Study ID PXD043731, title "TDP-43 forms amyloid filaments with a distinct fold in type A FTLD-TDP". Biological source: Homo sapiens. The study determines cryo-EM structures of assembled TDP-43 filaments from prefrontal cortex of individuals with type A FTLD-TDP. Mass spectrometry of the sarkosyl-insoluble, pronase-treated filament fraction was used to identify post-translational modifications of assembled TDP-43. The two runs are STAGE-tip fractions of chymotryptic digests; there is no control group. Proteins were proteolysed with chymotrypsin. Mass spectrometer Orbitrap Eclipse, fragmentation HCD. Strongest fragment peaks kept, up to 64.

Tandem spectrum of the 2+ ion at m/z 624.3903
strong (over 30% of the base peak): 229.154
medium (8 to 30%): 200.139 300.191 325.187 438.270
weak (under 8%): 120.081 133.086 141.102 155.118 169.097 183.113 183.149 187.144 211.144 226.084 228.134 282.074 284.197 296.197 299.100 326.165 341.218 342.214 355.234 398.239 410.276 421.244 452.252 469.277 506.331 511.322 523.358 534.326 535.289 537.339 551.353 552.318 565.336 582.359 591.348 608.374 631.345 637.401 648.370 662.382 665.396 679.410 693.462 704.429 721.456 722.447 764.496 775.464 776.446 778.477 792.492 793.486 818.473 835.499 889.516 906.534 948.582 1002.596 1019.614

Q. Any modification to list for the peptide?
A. No, none.

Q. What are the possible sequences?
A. NLPINIIGLAPL
Conf.: 99%

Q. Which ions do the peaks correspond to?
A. internal-AP-CO 141.102, internal-AP 169.097, a2 200.139, y2-H2O 211.144, b2 228.134, y2 229.154, internal-IIG 284.197, y3 300.191, b3 325.187, internal-INI 341.218, internal-IGLA 355.234, internal-NIIG 398.239, a4 410.276, b4-NH3 421.244, b4 438.270, b5-NH3 535.289, internal-PINII 551.353, b5 552.318, internal-PINIIG 608.374, a6 637.401, b6-NH3 648.370, b6 665.396, b7 778.477, y8-NH3 793.486, b8-NH3 818.473, b8 835.499, b9 948.582, b10-NH3 1002.596, b10 1019.614